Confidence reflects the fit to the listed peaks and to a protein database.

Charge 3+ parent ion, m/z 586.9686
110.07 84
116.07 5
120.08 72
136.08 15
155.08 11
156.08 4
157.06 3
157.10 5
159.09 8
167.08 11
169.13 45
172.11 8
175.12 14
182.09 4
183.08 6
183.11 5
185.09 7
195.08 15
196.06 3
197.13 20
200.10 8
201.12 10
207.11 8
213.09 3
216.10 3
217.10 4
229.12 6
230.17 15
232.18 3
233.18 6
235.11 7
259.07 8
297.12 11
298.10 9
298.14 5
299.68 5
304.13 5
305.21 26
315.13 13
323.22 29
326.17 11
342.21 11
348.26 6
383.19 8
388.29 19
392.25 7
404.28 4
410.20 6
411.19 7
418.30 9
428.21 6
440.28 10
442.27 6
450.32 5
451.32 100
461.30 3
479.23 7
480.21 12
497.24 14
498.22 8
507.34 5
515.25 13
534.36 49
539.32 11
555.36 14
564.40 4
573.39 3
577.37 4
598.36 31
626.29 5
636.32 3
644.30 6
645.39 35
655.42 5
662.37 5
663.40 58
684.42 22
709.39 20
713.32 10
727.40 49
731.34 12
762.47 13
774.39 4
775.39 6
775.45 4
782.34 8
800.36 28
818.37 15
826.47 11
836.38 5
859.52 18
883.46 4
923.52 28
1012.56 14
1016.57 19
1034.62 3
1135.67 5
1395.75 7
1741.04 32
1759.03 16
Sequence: QADLSFSSPVEM[Oxidation]K[TMTpro] (secure)
PTMs: oxidation on M12 and a TMTpro tag on K13
Chemical formula: C70[13C]7H124N16[15N]2O26S
Calculated monoisotopic mass: 1757.8830 Da
Mass error: +0.5 ppm
Matched intensity: 46%
Bond coverage: 9 of 12
Order not fixed by the main ion series: Q1-A2, F6-S8
Annotation: 451.32 y1+; 598.36 y2+; 299.68 y2++; 727.40 y3+; 826.47 y4+; 923.52 y5+; 200.10 b2+; 315.13 b3+; 428.21 b4+; 515.25 b5+; 836.38 b8+; 534.36 y2-CH4SO+; 663.40 y3-CH4SO+; 709.39 y3-H2O+; 762.47 y4-CH4SO+; 859.52 y5-CH4SO+; 182.09 b2-H2O+; 183.08 b2-NH3+; 297.12 b3-H2O+; 298.10 b3-NH3+; 410.20 b4-H2O+; 411.19 b4-NH3+; 497.24 b5-H2O+; 498.22 b5-NH3+; 644.30 b6-H2O+; 731.34 b7-H2O+; 818.37 b8-H2O+; 172.11 a2+; 326.17 internal PVE; 120.08 immonium F; 305.21 intact tag

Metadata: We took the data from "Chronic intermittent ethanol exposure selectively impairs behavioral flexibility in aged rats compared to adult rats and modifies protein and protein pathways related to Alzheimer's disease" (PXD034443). Derived from Rattus norvegicus. The peptides result from digestion with trypsin. The measurements were made on Q Exactive HF.